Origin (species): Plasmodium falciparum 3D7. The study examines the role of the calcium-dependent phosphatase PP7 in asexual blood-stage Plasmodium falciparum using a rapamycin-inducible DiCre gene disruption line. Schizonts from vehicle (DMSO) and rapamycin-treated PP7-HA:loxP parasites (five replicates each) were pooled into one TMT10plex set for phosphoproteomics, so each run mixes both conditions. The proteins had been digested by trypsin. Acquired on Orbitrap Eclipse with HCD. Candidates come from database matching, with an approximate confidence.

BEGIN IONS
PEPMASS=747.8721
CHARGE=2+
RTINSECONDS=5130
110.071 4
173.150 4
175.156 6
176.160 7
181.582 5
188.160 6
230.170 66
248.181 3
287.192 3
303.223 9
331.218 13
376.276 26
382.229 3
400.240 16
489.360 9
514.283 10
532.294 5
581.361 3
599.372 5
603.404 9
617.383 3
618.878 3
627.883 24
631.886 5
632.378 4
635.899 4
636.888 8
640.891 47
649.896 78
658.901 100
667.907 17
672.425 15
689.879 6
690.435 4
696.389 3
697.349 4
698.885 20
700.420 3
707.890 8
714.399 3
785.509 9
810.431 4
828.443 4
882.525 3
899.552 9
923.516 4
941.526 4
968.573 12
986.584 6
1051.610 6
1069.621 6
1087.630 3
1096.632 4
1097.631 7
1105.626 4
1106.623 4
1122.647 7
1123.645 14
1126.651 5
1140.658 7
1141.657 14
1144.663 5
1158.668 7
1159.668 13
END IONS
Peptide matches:
#1 [TMT6plex]-TS[Phospho]NIS[Phospho]NLK[TMT6plex] (high)
#2 [TMT6plex]-T[Phospho]SNIS[Phospho]NLK[TMT6plex] (very low)
Too few site-determining ions to place the modification firmly.
Mass error: -0.1 ppm; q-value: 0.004; From protein: Major facilitator superfamily-related transporter, putative (PF3D7_0614300, C6KSY4); Location: 421-428; Taxon: Plasmodium falciparum
Ion assignments (best match):
230.170	cleaved tag
376.276	y1
698.885	precursor-H3PO4++
400.240	b2-H3PO4
672.425	y4-H3PO4
331.218	b1
514.283	b3-H3PO4
603.404	y3
489.360	y2
303.223	a1
899.552	y6-H3PO4
785.509	y5-H3PO4